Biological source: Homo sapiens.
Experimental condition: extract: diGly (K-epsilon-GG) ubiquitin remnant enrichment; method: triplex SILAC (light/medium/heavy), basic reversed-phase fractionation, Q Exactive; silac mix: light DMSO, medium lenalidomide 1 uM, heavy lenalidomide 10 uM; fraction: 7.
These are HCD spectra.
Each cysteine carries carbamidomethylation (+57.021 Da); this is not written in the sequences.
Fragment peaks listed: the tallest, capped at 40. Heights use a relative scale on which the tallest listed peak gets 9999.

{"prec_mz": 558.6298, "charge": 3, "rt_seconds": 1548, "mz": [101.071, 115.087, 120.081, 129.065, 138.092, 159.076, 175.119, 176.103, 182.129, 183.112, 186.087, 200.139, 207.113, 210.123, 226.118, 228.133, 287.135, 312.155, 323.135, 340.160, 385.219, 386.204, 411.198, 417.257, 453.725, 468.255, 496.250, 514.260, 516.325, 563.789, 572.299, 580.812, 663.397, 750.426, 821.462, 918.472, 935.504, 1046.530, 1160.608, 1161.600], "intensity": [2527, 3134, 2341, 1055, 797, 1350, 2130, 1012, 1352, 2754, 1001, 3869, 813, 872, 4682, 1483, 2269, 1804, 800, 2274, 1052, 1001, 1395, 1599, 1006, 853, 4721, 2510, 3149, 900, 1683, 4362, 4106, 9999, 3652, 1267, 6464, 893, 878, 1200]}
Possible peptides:
#1 QVTGQPQNASFVKRN (99%)
Modifications: none | Molecular formula: C71H116N24O23 | Theoretical neutral mass: 1672.8645 Da | Intensity explained: 80% | Bonds covered: 9 of 14 | Protein: Torsin-1A-interacting protein 1 (TOR1AIP1, Q5JTV8) | Residues: 322-336 | Organism: Homo sapiens | Precursor neutral mass: 1672.868 Da | Order not shown by the fragments: Q1-V2, T3-G4, P6-Q7, K13-N15
Identified fragments:
m/z 101.071: a(1)
m/z 120.081: imm F
m/z 159.076: internal TG
m/z 186.087: internal GQ
m/z 200.139: a(2)
m/z 210.123: b(2)-H2O
m/z 226.118: internal QP
m/z 228.133: b(2)
m/z 287.135: internal TGQ
m/z 312.155: b(3)-NH3
m/z 340.160: internal PQN
m/z 386.204: b(4)
m/z 411.198: internal GQPQ
m/z 417.257: y(3)
m/z 468.255: y(8)++
m/z 496.250: b(5)-H2O
m/z 514.260: b(5)
m/z 516.325: y(4)
m/z 572.299: y(10)-NH3++
m/z 580.812: y(10)++
m/z 663.397: y(5)
m/z 750.426: y(6)
m/z 821.462: y(7)
m/z 918.472: y(8)-NH3
m/z 935.504: y(8)
m/z 1046.530: y(9)-NH3
m/z 1160.608: y(10)